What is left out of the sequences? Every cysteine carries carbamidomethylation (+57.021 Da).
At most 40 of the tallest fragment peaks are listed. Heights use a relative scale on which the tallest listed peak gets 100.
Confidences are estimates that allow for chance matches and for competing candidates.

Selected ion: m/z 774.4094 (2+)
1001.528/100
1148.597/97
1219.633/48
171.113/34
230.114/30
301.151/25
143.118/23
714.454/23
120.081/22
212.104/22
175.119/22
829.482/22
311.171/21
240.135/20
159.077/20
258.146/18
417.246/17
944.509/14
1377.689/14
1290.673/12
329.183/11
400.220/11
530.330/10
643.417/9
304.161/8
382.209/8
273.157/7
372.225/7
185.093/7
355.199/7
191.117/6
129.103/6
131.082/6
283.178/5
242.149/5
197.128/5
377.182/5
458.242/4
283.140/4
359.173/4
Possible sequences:
1) VASAAFGDDALILER | very strong
Modified residues: none
Chemical formula: C68H110N18O23
Calculated mass: 1546.7991 Da
Error: +3.3 ppm
Matched intensity: 90%
Backbone bonds with an ion: 13 of 14
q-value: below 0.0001
Observed mass: 1546.804 Da
Residues the ladder does not order: V1-A2
Peak labels: immonium F at 120.081, internal-AS-CO at 131.082, a(2) at 143.118, internal-AS at 159.077, b(2) at 171.113, y(1) at 175.119, internal-ASA-H2O at 212.104, internal-ASA at 230.114, b(3)-H2O at 240.135, b(3) at 258.146, internal-ASAA at 301.151, y(2) at 304.161, b(4)-H2O at 311.171, b(4) at 329.183, a(5) at 372.225, internal-SAAF at 377.182, b(5)-H2O at 382.209, b(5) at 400.220, y(3) at 417.246, y(4) at 530.330, y(5) at 643.417, y(6) at 714.454, y(7) at 829.482, y(8) at 944.509, y(9) at 1001.528, y(10) at 1148.597, y(11) at 1219.633, y(12) at 1290.673

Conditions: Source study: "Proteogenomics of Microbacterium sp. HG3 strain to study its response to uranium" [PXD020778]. Taxonomy: Microbacterium sp. Experimental condition: strain: HG3. Proteins were proteolysed with trypsin. The mass spectrometer was Q Exactive HF.